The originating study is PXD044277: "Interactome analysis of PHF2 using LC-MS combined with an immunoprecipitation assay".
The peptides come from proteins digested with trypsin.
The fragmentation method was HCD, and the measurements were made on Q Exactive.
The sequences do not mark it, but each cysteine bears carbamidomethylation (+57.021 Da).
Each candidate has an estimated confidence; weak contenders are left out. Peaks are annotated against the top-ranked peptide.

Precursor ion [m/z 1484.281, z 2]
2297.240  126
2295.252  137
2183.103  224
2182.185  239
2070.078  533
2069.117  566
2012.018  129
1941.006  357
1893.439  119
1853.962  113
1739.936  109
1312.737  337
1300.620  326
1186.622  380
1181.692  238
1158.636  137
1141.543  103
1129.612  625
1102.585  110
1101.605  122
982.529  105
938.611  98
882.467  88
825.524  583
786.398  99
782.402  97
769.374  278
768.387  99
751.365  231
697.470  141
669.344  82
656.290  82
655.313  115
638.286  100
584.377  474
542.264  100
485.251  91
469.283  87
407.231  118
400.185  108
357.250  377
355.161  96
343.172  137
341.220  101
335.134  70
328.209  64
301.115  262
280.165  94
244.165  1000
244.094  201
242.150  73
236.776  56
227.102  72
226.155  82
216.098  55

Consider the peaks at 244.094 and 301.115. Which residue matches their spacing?
Gap of 57.021 observed, consistent with residue mass 57.021 for glycine (G).

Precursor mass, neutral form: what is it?
With 1.00728 as the proton mass, (m/z − 1.00728) × 2 = 2966.547 Da.

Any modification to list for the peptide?
No modification to report.

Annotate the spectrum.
{"244.165": "y2+ +PK", "357.250": "y3+ +L", "584.377": "y5+ +QV", "697.470": "y6+ +I", "825.524": "y8+ +GA", "938.611": "y9+ +I", "1181.692": "y11+ +EN", "1312.737": "y12+ +M", "1739.936": "y16+", "1853.962": "y17+ +N", "1941.006": "y18+ +S", "2012.018": "y19+ +A", "2182.185": "y21+ +LG", "2295.252": "y22+ +L", "244.094": "b2+ +NE", "301.115": "b3+ +G", "400.185": "b4+ +V", "786.398": "b8+", "226.155": "y2-H2O+", "655.313": "b7-H2O+", "656.290": "b7-NH3+", "768.387": "b8-H2O+", "769.374": "b8-NH3+", "882.467": "b9-NH3+", "216.098": "a2+", "242.150": "internal-QL", "341.220": "internal-IQV"}

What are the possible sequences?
{"NEGVSSVLLGASNADQLMENIGAIQVLPK": 0.99}